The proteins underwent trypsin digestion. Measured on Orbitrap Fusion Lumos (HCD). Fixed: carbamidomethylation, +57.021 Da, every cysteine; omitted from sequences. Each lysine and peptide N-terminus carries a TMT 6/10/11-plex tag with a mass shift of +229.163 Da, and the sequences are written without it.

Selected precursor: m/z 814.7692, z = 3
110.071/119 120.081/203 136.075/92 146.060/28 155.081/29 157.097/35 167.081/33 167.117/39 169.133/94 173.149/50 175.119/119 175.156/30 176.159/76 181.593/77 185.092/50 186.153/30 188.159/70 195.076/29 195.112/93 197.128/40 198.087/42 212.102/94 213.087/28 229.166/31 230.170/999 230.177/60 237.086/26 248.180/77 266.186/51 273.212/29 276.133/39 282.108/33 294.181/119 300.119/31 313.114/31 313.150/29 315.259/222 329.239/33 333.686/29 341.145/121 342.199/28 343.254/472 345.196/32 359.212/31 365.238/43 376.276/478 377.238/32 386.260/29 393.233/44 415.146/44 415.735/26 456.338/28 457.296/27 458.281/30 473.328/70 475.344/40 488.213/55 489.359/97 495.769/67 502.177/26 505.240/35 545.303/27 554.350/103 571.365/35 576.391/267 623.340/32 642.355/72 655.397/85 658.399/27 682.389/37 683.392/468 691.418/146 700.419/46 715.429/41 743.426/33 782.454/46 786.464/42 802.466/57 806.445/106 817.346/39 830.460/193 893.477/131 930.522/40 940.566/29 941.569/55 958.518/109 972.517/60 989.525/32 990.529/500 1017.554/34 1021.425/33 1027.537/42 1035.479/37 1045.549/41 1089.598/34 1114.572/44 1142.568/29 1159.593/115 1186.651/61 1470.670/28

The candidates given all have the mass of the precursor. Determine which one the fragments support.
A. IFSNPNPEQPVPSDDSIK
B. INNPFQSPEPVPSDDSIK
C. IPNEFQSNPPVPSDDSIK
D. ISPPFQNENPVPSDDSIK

It's C: IPNEFQSNPPVPSDDSIK.

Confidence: 0.99
Peaks accounted for: 230.17 (cleaved tag); 990.53 (y7+); 376.28 (y1+); 343.25 (b1+); 683.39 (b4+); 576.39 (y3+); 315.26 (a1+); 120.08 (F immonium); 830.46 (b5+); 691.42 (y4+); 893.48 (y6+); 341.15 (internal PNE); 294.18 (internal PPV); 1159.59 (b8+); 958.52 (b6+); 806.45 (y5+); 554.35 (b3+); 489.36 (y2+); 169.13 (internal PV-CO); 212.10 (internal PN); 195.11 (internal PP); 655.40 (a4+); 642.36 (y10++); 495.77 (y7++); 1186.65 (y9+); 972.52 (y7-H2O+); 802.47 (a5+); 488.21 (internal PNEF); 185.09 (internal PS); 415.15 (internal PSDD); 1027.54 (b7-H2O+); 1045.55 (b7+); 930.52 (a6+); 197.13 (internal PV); 167.12 (internal PP-CO); 276.13 (internal FQ); 157.10 (internal PS-CO); 1089.60 (y8+); 1017.55 (a7+); 167.08 (internal PS-H2O); 282.11 (internal PSD-H2O); 300.12 (internal PSD); 1142.57 (b8-NH3+); 545.30 (y8++); 502.18 (internal PSDDS)